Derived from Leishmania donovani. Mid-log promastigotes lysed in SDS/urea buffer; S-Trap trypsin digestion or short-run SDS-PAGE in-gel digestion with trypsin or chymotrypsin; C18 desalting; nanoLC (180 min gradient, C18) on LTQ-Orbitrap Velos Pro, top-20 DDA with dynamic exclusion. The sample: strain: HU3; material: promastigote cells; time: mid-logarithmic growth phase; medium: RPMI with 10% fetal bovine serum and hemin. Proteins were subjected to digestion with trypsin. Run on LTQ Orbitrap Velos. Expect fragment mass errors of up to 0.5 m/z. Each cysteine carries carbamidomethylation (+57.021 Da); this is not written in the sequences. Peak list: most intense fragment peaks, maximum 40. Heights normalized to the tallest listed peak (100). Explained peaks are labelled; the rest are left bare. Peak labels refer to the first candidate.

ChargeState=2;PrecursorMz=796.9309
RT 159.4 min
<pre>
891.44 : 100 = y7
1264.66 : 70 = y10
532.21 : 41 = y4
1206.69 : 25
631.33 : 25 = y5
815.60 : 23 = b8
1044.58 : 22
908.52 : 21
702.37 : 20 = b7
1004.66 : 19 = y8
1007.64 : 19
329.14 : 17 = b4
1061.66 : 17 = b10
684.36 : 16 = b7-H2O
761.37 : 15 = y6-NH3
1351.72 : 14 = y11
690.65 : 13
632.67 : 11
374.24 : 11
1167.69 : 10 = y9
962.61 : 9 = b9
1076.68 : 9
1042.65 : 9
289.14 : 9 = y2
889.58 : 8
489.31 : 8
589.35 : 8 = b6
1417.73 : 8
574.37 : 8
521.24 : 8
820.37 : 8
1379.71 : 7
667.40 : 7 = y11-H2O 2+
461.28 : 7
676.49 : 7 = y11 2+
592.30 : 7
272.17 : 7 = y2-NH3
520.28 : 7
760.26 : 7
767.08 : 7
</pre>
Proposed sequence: GALSPYIIFVNENR, 99%
PTMs: none | Molecular formula: C73H113N19O21 | Theoretical neutral mass: 1591.8358 Da | Error: +7.2 ppm | Share of listed intensity explained: 66% | Neutral mass: 1591.847 Da